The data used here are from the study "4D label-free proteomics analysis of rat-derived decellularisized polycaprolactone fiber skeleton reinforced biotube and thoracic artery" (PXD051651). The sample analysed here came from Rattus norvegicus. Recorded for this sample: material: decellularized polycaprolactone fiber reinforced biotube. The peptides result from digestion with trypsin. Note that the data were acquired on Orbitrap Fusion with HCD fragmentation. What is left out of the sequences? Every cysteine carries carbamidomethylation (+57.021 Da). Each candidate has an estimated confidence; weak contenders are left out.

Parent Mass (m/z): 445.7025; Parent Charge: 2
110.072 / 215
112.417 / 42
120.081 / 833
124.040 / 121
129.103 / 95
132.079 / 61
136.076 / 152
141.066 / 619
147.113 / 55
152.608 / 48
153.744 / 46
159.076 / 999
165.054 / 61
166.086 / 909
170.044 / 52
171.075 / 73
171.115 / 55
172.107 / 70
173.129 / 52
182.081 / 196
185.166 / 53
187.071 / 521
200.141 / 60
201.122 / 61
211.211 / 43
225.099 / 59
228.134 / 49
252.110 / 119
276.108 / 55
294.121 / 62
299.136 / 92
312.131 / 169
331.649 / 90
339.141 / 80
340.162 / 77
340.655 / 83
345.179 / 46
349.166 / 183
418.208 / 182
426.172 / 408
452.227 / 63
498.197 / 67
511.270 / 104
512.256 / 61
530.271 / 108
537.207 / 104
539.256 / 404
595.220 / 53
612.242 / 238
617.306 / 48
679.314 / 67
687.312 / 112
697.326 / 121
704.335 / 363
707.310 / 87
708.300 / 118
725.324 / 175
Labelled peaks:
ion	m/z
imm. H	110.072
imm. F	120.081
a2	159.076
y1	166.086
b2	187.071
int NL-CO	200.141
int SH	225.099
int NL	228.134
int HN	252.110
int SSH-H2O	294.121
int SSH	312.131
int SHN	339.141
int SSHN	426.172
int SHNL	452.227
b5	498.197
y4	530.271
b6-NH3	595.220
b6	612.242
y5	617.306
y6-NH3	687.312
a7	697.326
y6	704.335
b7-H2O	707.310
b7-NH3	708.300
b7	725.324
Peptide matches: {"GESSHNLF": 0.99}
PTMs: none
Chemical formula: C38H55N11O14
Precursor error: -2.9 ppm
Share of listed intensity explained: 63%
Cleavages seen: 6 of 7
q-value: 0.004
Protein's organism: Rattus norvegicus
Measured neutral mass: 889.390 Da
Termini: one end was not made by the enzyme
Stretches of unproven order: G1-E2